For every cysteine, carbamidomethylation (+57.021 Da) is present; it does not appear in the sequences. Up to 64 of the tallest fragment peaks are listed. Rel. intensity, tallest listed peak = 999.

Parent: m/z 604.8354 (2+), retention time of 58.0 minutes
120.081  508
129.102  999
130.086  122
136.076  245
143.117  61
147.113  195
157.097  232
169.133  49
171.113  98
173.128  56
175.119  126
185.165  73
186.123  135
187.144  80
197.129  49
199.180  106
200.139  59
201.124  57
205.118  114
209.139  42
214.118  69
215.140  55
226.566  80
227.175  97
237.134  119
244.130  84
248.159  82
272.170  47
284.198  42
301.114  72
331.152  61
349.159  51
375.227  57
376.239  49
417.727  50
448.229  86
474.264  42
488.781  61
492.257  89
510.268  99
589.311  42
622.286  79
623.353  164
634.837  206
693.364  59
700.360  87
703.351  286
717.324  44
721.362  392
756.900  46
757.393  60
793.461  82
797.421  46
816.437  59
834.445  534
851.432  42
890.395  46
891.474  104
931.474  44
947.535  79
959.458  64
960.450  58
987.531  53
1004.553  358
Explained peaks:
205.12 → y2
244.13 → y3-H2O
284.20 → int ILG
331.15 → b3-H2O
349.16 → b3
375.23 → y4
417.73 → b8^2
448.23 → b4
474.26 → b9^2
622.29 → b6
693.36 → a7
703.35 → b7-H2O
721.36 → b7
816.44 → b8-H2O
834.45 → b8
947.54 → b9
987.53 → b10-NH3
1004.55 → b10
Candidate sequences: {"NPHVSSVILGVS": "confident"}
Modifications: none | Formula: C53H89N15O17 | Monoisotopic mass: 1207.6561 Da | Share of listed intensity explained: 32% | Protein: Oxidoreductase, aryl-alcohol dehydrogenase like protein (Ferpe_1012, H9UC78) | Organism: Fervidobacterium pennivorans | Measured neutral mass: 1207.656 Da

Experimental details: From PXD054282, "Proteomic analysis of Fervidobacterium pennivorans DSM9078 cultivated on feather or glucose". The sample was sourced from Fervidobacterium pennivorans DSM 9078. Sample conditions: strain: DSM 9078; genome: CP003260. Digestion of the proteins employed trypsin. What were the spectra measured on? Orbitrap Exploris 480.